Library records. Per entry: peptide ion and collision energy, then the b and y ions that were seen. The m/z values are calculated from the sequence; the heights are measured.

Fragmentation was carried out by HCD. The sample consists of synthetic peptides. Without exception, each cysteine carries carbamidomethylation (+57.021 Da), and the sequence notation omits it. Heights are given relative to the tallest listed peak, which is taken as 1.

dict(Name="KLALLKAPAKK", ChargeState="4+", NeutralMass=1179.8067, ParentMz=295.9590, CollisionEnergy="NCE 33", mz=[147.113, 222.152, 242.186, 275.208, 313.223, 321.719, 346.245, 378.261, 426.307, 443.298, 514.335, 539.392, 642.430, 755.514], ab=[0.520, 0.280, 0.240, 0.560, 0.280, 0.080, 0.240, 0.080, 0.160, 1.000, 0.640, 0.080, 0.320, 0.120], ion=["y1", "y4++", "b2", "y2", "b3", "y6++", "y3", "y7++", "b4", "y4", "y5", "b5", "y6", "y7"])

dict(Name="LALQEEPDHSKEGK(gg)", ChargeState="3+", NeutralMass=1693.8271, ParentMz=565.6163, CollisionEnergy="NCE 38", mz=[185.128, 261.156, 298.213, 318.177, 400.206, 447.220, 457.720, 506.246, 570.768, 575.315, 635.289, 699.318, 755.860, 781.409, 799.406, 914.433, 1011.485, 1140.528, 1269.571], ab=[0.900, 0.370, 0.070, 0.350, 0.200, 0.080, 0.060, 0.550, 0.030, 0.330, 0.120, 0.100, 0.140, 0.080, 0.430, 0.120, 1.000, 0.140, 0.180], ion=["b2", "y1", "b3", "y2", "y6++", "y3", "y7++", "y8++", "y9++", "y4", "y10++", "y11++", "y12++", "b7", "y6", "y7", "y8", "y9", "y10"])

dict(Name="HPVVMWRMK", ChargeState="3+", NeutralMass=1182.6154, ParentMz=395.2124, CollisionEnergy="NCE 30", mz=[147.113, 235.119, 278.153, 310.671, 334.187, 376.191, 425.725, 433.256, 434.254, 453.742, 475.259, 519.262, 523.786, 564.296, 620.334, 751.374, 850.443, 949.511], ab=[0.400, 0.360, 0.030, 0.030, 0.380, 0.070, 0.080, 0.420, 0.330, 0.160, 0.070, 0.100, 0.250, 0.060, 0.800, 0.750, 1.000, 0.300], ion=["y1", "b2", "y2", "y4++", "b3", "y5++", "y6++", "b4", "y3", "b7++", "y7++", "b8++", "y8++", "b5", "y4", "y5", "y6", "y7"])

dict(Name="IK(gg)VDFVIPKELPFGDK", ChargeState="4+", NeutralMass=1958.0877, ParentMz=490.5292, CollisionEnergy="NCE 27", mz=[147.113, 262.140, 282.145, 285.666, 319.161, 344.190, 356.229, 381.885, 408.734, 455.298, 466.230, 467.256, 515.782, 563.282, 570.325, 572.324, 616.008, 621.858, 642.372, 676.366, 695.392, 698.914, 717.393, 752.906, 802.440, 805.409, 816.461, 929.545, 933.504, 1030.557], ab=[0.050, 0.020, 0.210, 0.010, 0.140, 0.040, 0.030, 0.010, 0.020, 0.030, 0.210, 0.090, 1.000, 0.250, 0.070, 0.290, 0.020, 0.060, 0.170, 0.050, 0.030, 0.120, 0.290, 0.040, 0.020, 0.140, 0.350, 0.120, 0.050, 0.050], ion=["y1", "y2", "y5++", "b4++", "y3", "y9+++", "b2", "y10+++", "b6++", "b3", "y4", "y8++", "y9++", "y5", "b4", "y10++", "y15+++", "y11++", "b10++", "y6", "y12++", "b11++", "b5", "y13++", "y14++", "y7", "b6", "b7", "y8", "y9"])

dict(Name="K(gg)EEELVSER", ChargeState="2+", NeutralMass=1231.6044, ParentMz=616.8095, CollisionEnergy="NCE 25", mz=[175.119, 304.162, 372.188, 391.194, 490.262, 501.230, 603.346, 630.273, 732.389, 743.357, 842.425, 861.431, 929.457, 990.474, 1058.500], ab=[0.100, 0.060, 0.370, 0.650, 0.330, 0.180, 0.310, 0.130, 0.320, 0.190, 0.320, 1.000, 0.040, 0.280, 0.040], ion=["y1", "y2", "b2", "y3", "y4", "b3", "y5", "b4", "y6", "b5", "b6", "y7", "b7", "y8", "b8"])

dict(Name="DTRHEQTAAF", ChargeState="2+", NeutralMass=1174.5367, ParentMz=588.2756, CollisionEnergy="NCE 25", mz=[166.086, 237.123, 384.175, 434.699, 470.218, 505.736, 530.762, 639.284, 767.343, 868.391, 939.428, 1010.465], ab=[0.068, 0.114, 0.068, 0.273, 0.818, 1.000, 0.068, 0.045, 0.068, 0.045, 0.068, 0.045], ion=["y1", "y2", "b6++", "b7++", "b8++", "b9++", "y9++", "b5", "b6", "b7", "b8", "b9"])

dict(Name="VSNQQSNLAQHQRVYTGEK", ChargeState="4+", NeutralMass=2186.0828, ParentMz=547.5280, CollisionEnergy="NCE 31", mz=[147.113, 187.108, 327.510, 333.177, 429.209, 434.225, 477.256, 490.762, 544.281, 557.268, 559.291, 597.288, 618.978, 623.320, 629.654, 658.839, 667.668, 668.324, 696.679, 715.381, 746.374, 758.343, 772.402, 815.918, 871.427, 879.948, 943.977], ab=[0.431, 0.353, 0.059, 0.078, 0.098, 0.118, 0.078, 0.118, 0.235, 0.059, 0.255, 0.059, 0.078, 0.392, 0.137, 1.000, 0.255, 0.118, 0.392, 0.392, 0.059, 0.078, 0.412, 0.921, 0.353, 0.431, 0.118], ion=["y1", "b2", "y8+++", "y3", "b4", "y4", "y12+++", "y8++", "y14+++", "b5", "y9++", "y5", "b16+++", "y10++", "y16+++", "y11++", "y17+++", "b12++", "y18+++", "y12++", "b13++", "b7", "y13++", "y14++", "b8", "y15++", "y16++"])